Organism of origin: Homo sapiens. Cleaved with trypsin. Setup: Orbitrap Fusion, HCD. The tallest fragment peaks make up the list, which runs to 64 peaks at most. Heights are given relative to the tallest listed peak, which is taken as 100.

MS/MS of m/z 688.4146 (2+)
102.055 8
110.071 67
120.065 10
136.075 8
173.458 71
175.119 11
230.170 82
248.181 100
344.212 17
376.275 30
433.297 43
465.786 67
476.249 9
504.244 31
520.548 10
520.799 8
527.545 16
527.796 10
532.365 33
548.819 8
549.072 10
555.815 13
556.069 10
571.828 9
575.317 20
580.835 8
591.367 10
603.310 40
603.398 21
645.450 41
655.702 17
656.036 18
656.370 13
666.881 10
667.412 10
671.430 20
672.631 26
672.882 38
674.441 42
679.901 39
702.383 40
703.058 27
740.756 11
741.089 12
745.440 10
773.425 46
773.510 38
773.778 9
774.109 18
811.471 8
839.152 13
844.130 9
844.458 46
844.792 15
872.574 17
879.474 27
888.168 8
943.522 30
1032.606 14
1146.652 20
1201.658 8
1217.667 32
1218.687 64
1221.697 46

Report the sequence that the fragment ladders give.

A precursor at m/z 688.4146 with charge 2+ means a neutral mass of 1374.815 Da.

For the y series, read from the C-terminus and start from water plus a proton (19.018):
y1 376.275: +357.257 = K(+229.16)
y2 433.297: +57.022 = G
y3 532.365: +99.068 = V
y4 603.398: +71.033 = A
y5 674.441: +71.043 = A
y6 773.510: +99.069 = V
y7 872.574: +99.064 = V
y8 1032.606: +160.032 = C(+57.02)
Intact peptide (MH+) less the final y ion: 343.22 = N with the terminal +229.16

Series: b; read from: N-terminus; start: a proton (1.007):
b1 344.212: +343.205 = N with the terminal +229.16
b2 504.244: +160.032 = C(+57.02)
b3 603.310: +99.066 = V
b4 702.383: +99.073 = V
b5 773.425: +71.042 = A
b6 844.458: +71.033 = A
b7 943.522: +99.064 = V
Subtract the last b ion from the whole peptide (MH+, less water): 414.29 = a gap that may be G + K(+229.16) (this step gives no order)

Record: peptide (tmt)-NC(cam)VVAAVGK(tmt), matched; mass 1374.806 Da, calculated.

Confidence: 90%
Peak assignments:
y_1	376.275
y_2	433.297
y_3	532.365
y_4	603.398
y_5	674.441
y_6	773.510
y_7	872.574
y_8	1032.606
b_1	344.212
b_2	504.244
b_3	603.310
b_4	702.383
b_5	773.425
b_6	844.458
b_7	943.522
a_2	476.249
a_3	575.317
precursor-NH3 2+	679.901
tag ion	230.170